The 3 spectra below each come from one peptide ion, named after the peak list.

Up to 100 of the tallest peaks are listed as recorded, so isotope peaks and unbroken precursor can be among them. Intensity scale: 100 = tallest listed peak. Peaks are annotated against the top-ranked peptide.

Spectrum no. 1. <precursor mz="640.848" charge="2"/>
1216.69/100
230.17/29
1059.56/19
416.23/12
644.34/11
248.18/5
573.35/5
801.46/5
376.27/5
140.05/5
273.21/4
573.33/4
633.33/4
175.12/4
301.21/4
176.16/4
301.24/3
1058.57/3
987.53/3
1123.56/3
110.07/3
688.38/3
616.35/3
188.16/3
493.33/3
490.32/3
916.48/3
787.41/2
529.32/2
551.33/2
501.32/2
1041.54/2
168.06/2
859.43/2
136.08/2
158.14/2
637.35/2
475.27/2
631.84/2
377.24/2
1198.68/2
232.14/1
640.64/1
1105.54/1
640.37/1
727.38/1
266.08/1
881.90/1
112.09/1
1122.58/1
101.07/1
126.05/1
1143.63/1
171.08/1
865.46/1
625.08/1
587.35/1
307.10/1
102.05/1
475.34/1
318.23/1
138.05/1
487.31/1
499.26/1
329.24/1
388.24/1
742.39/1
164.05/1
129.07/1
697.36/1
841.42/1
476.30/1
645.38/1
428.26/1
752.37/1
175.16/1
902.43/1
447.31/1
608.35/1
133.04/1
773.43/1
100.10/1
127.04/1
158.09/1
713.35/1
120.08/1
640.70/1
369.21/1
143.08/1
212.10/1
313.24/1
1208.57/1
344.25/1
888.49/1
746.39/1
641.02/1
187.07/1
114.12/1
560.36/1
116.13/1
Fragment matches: 376.27 (y1) | 490.32 (y2) | 637.35 (y3) | 752.37 (y4) | 865.46 (y5) | 301.21 (b1) | 416.23 (b2) | 529.32 (b3) | 644.34 (b4) | 573.35 (y3-64) | 688.38 (y4-64) | 801.46 (y5-64) | 916.48 (y6-64) | 727.38 (b5-64) | 841.42 (b6-64) | 273.21 (a1) | 388.24 (a2) | 501.32 (a3) | 616.35 (a4) | 631.84 (precursor-18^2+) | 230.17 (intact tag)
Peptide: [TMT6plex]-ADIDM[Oxidation]NK[TMT6plex]
Estimated probability: 0.99
Modified residues: a TMT 6/10/11-plex tag on the N-terminus, oxidation on M5 and a TMT 6/10/11-plex tag on K7
Explained intensity: 30%
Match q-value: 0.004
Species: Nematostella vectensis
Order not fixed by the main ion series: none

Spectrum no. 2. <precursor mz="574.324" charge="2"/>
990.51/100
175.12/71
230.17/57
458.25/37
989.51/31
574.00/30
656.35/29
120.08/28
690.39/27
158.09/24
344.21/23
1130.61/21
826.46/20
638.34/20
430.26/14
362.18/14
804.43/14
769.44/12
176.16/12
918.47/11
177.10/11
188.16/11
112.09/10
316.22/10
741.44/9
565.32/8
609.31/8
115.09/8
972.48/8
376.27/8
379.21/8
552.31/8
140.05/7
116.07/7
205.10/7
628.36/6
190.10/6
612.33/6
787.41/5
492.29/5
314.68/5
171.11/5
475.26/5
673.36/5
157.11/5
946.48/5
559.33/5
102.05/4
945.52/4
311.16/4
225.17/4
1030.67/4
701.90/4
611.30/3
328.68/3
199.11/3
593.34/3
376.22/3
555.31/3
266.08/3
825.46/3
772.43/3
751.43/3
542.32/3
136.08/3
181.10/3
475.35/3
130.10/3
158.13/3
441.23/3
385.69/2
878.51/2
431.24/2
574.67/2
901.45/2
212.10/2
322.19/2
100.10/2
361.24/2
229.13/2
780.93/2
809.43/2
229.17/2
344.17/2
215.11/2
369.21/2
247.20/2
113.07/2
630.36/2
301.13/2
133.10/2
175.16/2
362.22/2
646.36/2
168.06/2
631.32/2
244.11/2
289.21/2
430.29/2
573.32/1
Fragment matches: 175.12 (y1) | 322.19 (y2) | 379.21 (y3) | 492.29 (y4) | 593.34 (y5) | 690.39 (y6) | 804.43 (y7) | 344.21 (b1) | 458.25 (b2) | 555.31 (b3) | 656.35 (b4) | 769.44 (b5) | 826.46 (b6) | 157.11 (y1-18) | 158.09 (y1-17) | 362.18 (y3-17) | 475.26 (y4-17) | 673.36 (y6-17) | 787.41 (y7-17) | 441.23 (b2-17) | 638.34 (b4-18) | 751.43 (b5-18) | 809.43 (b6-17) | 316.22 (a1) | 430.26 (a2) | 628.36 (a4) | 741.44 (a5) | 565.32 (precursor-18^2+) | 171.11 (int IG) | 177.10 (int GF-28) | 181.10 (int PT-18) | 199.11 (int PT) | 205.10 (int GF) | 212.10 (int NP) | 369.21 (int PTIG) | 112.09 (imm R-17) | 120.08 (imm F) | 230.17 (intact tag)
Peptide: [TMT6plex]-NNPTIGFR
Estimated probability: 0.99
Modified residues: a TMT 6/10/11-plex tag on the N-terminus
Explained intensity: 56%
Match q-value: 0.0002
Species: Nematostella vectensis
Order not fixed by the main ion series: none

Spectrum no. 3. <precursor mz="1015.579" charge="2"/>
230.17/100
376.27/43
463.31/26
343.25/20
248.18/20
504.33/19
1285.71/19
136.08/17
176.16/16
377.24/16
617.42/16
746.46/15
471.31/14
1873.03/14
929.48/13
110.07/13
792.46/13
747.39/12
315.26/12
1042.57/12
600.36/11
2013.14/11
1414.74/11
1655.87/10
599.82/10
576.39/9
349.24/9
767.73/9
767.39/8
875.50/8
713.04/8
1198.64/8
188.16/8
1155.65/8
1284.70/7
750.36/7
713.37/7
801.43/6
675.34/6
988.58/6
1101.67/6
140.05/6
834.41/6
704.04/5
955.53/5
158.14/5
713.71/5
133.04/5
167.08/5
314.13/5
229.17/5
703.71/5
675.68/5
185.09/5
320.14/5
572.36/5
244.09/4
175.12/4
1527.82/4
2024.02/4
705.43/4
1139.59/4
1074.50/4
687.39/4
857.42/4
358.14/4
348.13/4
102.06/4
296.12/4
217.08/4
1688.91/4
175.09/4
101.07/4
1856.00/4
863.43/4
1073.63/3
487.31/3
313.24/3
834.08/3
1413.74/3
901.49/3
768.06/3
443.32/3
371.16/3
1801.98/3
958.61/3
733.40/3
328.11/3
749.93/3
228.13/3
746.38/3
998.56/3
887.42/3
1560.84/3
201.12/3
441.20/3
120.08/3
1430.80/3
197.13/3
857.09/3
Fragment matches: 376.27 (y1) | 504.33 (y2) | 617.42 (y3) | 746.46 (y4) | 875.50 (y5) | 988.58 (y6) | 1101.67 (y7) | 1430.80 (y10) | 343.25 (b1) | 471.31 (b2) | 600.36 (b3) | 687.39 (b4) | 801.43 (b5) | 929.48 (b6) | 1042.57 (b7) | 1155.65 (b8) | 1284.70 (b9) | 1413.74 (b10) | 487.31 (y2-17) | 315.26 (a1) | 443.32 (a2) | 572.36 (a3) | 901.49 (a6) | 101.07 (imm Q) | 102.06 (imm E) | 230.17 (intact tag)
Peptide: [TMT6plex]-LQESNQLLEEIQK[TMT6plex]
Estimated probability: 0.99
Modified residues: a TMT 6/10/11-plex tag on the N-terminus and a TMT 6/10/11-plex tag on K13
Explained intensity: 42%
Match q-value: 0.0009
Species: Nematostella vectensis
Order not fixed by the main ion series: none

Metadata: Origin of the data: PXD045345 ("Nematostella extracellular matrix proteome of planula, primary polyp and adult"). The sample comes from Nematostella vectensis. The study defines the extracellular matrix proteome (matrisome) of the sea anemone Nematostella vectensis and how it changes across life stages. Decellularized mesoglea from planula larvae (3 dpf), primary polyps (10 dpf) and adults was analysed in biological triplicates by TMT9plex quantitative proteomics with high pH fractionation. Proteins were digested with trypsin. Instrument: Q Exactive.